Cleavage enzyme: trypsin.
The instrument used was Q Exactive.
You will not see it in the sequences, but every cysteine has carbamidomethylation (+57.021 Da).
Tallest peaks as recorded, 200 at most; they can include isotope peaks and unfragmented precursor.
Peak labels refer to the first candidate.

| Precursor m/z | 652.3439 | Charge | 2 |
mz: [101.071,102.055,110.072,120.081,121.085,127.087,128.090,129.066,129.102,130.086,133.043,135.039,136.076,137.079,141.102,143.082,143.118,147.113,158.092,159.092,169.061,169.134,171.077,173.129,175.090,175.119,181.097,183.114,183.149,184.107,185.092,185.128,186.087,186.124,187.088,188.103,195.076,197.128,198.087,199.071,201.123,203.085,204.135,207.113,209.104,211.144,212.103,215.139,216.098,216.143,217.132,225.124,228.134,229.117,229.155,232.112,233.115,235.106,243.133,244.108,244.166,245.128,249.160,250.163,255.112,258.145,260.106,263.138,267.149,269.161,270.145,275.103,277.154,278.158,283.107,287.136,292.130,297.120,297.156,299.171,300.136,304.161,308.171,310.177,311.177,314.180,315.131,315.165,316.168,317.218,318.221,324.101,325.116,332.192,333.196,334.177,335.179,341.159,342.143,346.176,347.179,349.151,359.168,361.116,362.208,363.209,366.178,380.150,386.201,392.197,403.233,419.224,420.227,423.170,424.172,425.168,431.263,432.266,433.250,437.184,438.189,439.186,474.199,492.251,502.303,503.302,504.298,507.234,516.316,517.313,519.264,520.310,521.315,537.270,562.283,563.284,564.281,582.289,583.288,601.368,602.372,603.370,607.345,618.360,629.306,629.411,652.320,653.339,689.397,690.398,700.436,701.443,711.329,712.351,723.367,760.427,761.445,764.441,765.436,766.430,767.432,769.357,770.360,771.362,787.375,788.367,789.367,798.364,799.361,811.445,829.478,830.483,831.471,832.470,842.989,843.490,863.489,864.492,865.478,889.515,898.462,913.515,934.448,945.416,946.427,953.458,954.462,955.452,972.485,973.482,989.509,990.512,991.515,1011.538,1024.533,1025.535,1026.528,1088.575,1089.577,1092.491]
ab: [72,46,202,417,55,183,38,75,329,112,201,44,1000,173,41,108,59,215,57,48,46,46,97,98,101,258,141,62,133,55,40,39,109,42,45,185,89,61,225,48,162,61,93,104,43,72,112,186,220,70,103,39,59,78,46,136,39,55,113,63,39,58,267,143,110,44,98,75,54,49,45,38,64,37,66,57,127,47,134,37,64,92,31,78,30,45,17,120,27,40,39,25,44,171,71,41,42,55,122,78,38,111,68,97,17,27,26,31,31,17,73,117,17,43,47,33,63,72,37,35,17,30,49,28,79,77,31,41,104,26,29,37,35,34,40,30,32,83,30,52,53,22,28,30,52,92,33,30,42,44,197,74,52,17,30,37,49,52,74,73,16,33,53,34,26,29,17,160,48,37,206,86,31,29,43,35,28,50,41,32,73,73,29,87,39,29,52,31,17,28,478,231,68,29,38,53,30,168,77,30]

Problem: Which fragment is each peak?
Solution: y1 = 175.119 | y2 = 304.161 | y3 = 403.233 | y4 = 516.316 | y6 = 700.436 | y7 = 829.478 | y8 = 989.509 | y9 = 1088.575 | b2 = 216.098 | b3 = 315.165 | b7 = 788.367 | y1-NH3 = 158.092 | y2-NH3 = 287.136 | y3-NH3 = 386.201 | y8-NH3 = 972.485 | b2-H2O = 198.087 | b2-NH3 = 199.071 | b3-H2O = 297.156 | a2 = 188.103 | internal CEA = 361.116 | internal CEAL = 474.199 | immonium E = 102.055 | immonium C(cam) = 133.043 | b3 isotope = 316.168 | y6 isotope = 701.443 | b7 isotope = 789.367 | y7 isotope = 830.483 | y8 isotope = 990.512 | y8 2nd isotope = 991.515 | y9 isotope = 1089.577

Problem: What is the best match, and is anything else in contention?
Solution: NTVCEALLVER (probable)